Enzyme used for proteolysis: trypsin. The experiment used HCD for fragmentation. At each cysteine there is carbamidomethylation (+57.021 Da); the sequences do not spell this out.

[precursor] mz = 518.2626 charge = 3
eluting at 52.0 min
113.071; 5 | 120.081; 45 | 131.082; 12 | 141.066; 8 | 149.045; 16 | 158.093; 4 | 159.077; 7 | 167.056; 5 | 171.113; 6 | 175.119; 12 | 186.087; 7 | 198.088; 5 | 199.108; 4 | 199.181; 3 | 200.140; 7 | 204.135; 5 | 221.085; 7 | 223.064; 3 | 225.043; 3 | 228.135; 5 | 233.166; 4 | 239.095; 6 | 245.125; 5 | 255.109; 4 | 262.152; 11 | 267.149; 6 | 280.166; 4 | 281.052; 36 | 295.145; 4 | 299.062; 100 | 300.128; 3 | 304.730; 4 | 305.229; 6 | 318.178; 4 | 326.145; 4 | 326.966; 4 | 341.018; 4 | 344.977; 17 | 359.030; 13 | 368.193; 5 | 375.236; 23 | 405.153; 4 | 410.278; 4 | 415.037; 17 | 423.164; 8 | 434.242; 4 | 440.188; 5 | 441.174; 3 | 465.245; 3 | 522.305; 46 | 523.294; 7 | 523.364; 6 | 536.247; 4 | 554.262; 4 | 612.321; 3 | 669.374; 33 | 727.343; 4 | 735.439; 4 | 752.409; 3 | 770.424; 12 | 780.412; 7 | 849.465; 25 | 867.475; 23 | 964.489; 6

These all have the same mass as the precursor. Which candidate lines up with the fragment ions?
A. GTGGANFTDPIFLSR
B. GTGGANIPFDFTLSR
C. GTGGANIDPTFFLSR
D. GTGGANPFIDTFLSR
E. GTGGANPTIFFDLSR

Candidate C: GTGGANIDPTFFLSR. Totals of matched b and y ions: 5 for A, 4 for B, 9 for C, 5 for D and 4 for E.

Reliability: confident
Ion assignments: 120.081 immonium F, 131.082 a(2), 141.066 b(2)-H2O, 158.093 y(1)-NH3, 159.077 b(2), 171.113 internal PT-CO, 175.119 y(1), 186.087 internal AN, 198.088 b(3)-H2O, 199.108 internal PT, 200.140 internal NI-CO, 228.135 internal NI, 245.125 y(2)-NH3, 255.109 b(4)-H2O, 262.152 y(2), 267.149 internal FF-CO, 295.145 internal FF, 326.145 b(5)-H2O, 375.236 y(3), 434.242 y(7)++, 440.188 b(6)-H2O, 441.174 b(6)-NH3, 522.305 y(4), 554.262 b(7)-NH3, 669.374 y(5), 752.409 y(6)-H2O, 770.424 y(6), 849.465 y(7)-H2O, 867.475 y(7), 964.489 y(8)-H2O